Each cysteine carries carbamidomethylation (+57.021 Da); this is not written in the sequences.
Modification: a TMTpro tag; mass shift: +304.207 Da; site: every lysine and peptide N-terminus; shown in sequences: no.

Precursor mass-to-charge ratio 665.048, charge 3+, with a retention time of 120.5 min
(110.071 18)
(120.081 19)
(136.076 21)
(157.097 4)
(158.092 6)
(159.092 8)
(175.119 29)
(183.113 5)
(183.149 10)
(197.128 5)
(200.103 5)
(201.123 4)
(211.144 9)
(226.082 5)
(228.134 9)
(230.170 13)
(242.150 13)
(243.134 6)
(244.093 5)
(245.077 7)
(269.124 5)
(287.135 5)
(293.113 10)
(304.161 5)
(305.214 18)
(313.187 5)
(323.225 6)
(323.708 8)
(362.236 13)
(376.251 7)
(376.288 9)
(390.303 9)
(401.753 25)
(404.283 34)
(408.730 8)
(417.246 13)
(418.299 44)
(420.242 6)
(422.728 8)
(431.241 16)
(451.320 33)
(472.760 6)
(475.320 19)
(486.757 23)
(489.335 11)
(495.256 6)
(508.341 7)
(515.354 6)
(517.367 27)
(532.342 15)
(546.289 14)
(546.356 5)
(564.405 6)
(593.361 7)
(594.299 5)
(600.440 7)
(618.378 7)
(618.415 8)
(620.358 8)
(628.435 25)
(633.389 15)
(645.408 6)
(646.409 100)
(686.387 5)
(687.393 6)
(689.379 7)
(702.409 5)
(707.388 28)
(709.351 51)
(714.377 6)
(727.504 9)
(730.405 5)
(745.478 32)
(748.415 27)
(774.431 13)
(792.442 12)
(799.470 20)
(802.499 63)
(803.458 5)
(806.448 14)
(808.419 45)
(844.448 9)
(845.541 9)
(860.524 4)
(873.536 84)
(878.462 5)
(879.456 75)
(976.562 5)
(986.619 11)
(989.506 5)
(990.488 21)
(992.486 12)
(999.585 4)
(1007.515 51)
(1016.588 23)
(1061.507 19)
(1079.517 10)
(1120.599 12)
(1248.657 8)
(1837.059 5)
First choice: VLEVGALQAVYELER
Certainty: confident
Chemical formula: C84[13C]7H150N20[15N]2O27
Monoisotopic mass: 1992.1216 Da
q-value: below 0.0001
Order taken from the database: none
Explained peaks: 136.076 -> imm. Y, 157.097 -> internal-VG, 158.092 -> y1-NH3+, 175.119 -> y1+, 200.103 -> internal-QA, 228.134 -> internal-VGA, 242.150 -> internal-LQ, 243.134 -> internal-LE, 287.135 -> y2-NH3+, 293.113 -> internal-YE, 304.161 -> y2+, 305.214 -> tag ion, 313.187 -> internal-ALQ, 376.288 -> a1+, 404.283 -> b1+, 417.246 -> y3+, 495.256 -> y8-H2O++, 517.367 -> b2+, 546.289 -> y4+, 618.415 -> a3+, 646.409 -> b3+, 709.351 -> y5+, 745.478 -> b4+, 802.499 -> b5+, 808.419 -> y6+, 845.541 -> a6+, 873.536 -> b6+, 879.456 -> y7+, 986.619 -> b7+, 989.506 -> y8-H2O+, 990.488 -> y8-NH3+, 1007.515 -> y8+, 1120.599 -> y9+, 1248.657 -> y11+

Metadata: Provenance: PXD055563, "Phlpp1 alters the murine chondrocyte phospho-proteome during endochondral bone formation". The analysed material came from Mus musculus. The sample: material: chondrocytes; extract: total protein (unenriched); fraction: 06. Cleavage enzyme: trypsin. Mass spectrometer used: Orbitrap Fusion Lumos.